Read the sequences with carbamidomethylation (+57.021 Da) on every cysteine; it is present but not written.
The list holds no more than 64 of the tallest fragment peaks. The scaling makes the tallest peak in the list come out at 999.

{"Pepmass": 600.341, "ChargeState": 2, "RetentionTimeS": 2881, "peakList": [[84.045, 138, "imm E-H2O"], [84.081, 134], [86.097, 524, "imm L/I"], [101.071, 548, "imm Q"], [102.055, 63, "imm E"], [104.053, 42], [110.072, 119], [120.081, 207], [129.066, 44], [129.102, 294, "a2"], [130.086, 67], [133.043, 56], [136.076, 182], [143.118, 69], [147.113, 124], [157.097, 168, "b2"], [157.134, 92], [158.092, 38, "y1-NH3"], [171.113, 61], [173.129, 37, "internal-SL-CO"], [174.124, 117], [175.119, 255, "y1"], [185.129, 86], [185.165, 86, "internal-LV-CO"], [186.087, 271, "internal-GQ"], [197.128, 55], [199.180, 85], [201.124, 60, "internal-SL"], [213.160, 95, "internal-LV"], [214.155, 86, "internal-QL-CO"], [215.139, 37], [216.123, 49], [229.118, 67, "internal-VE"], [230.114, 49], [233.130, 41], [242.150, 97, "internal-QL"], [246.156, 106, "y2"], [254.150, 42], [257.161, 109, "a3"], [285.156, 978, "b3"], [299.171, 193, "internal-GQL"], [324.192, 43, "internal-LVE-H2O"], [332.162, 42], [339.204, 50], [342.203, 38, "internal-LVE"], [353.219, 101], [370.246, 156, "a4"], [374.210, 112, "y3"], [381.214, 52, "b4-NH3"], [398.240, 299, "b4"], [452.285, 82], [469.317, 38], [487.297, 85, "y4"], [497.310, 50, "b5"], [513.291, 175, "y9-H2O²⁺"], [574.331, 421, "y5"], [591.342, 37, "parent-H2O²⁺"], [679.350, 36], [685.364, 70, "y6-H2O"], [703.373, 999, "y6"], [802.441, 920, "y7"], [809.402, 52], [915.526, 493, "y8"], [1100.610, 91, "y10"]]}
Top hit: VGQLVESLQAR (0.99)
Modified residues: none; Formula: C51H90N16O17; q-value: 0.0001; Taxon: Ectocarpus siliculosus; Measured neutral mass: 1198.667 Da

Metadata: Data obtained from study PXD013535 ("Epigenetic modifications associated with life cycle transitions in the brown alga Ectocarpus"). Species of origin: Ectocarpus siliculosus. Histones acid-extracted from isolated nuclei, TCA-precipitated, separated on 14% SDS-PAGE; bands excised and digested with trypsin/LysC (or chymotrypsin, ArgC, elastase); nanoLC-MS/MS on Q Exactive HF-X or TripleTOF 6600, Mascot search. The sample: strain: Ec32; material: histones from isolated nuclei; extract: acid-extracted histones, SDS-PAGE gel band, protease digest. Enzymatic digestion was performed using trypsin. Spectra from Q Exactive HF-X, fragmentation method HCD.